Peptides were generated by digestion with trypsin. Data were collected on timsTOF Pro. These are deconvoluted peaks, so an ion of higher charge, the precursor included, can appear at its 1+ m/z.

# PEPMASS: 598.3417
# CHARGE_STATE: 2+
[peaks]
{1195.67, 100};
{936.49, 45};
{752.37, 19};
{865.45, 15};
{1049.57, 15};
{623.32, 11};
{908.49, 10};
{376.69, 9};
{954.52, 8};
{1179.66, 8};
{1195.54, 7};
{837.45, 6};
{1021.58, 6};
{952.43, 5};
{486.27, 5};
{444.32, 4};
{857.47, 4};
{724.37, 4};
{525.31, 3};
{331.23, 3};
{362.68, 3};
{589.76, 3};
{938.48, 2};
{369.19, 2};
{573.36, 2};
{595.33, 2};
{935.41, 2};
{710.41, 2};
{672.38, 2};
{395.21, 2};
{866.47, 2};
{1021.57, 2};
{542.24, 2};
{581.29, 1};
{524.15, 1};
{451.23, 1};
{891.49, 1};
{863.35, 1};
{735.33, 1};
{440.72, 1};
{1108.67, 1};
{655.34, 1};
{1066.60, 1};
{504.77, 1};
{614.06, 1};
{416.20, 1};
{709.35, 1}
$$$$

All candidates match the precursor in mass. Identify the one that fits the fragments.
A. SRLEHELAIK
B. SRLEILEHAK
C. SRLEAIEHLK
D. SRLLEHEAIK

A fits best.

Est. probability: 99%
Peak annotations: 331.23 y3, 376.69 b6^2+, 444.32 y4, 451.23 internal HELA, 486.27 b4, 573.36 y5, 595.33 a5, 623.32 b5, 710.41 y6, 724.37 a6, 735.33 b6-17, 752.37 b6, 837.45 a7, 865.45 b7, 908.49 a8, 936.49 b8, 1021.57 a9, 1049.57 b9, 1195.67 precursor